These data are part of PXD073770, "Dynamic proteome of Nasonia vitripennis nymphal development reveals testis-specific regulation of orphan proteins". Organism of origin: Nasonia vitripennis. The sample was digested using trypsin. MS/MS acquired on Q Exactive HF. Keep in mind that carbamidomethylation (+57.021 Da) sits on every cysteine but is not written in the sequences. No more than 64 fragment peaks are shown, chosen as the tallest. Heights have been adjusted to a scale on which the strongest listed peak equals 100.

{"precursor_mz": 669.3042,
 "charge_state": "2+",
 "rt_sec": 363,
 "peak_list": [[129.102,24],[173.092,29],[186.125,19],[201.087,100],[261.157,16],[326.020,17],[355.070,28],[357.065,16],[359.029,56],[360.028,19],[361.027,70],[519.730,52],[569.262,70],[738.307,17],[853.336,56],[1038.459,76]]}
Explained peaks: y3 +GGK = 261.157; y7 = 738.307; y8 +D = 853.336; y10 +GK = 1038.459; y10²⁺ = 519.730; y11²⁺ +V = 569.262; b2 +AE = 201.087; y1-H2O = 129.102; y2-H2O = 186.125; a2 = 173.092
Leading candidate: AEVGKDSCETGGK (0.90)
Formula: C52H88N16O23S
Intensity explained: 69%
Backbone bonds with an ion: 5 of 12
Source protein: Putative odorant binding protein 18 (OBP18, G8B1M3)
Species: Nasonia vitripennis
Order not fixed by the main ion series: A1-E2, G4-K5, S7-T10, G11-K13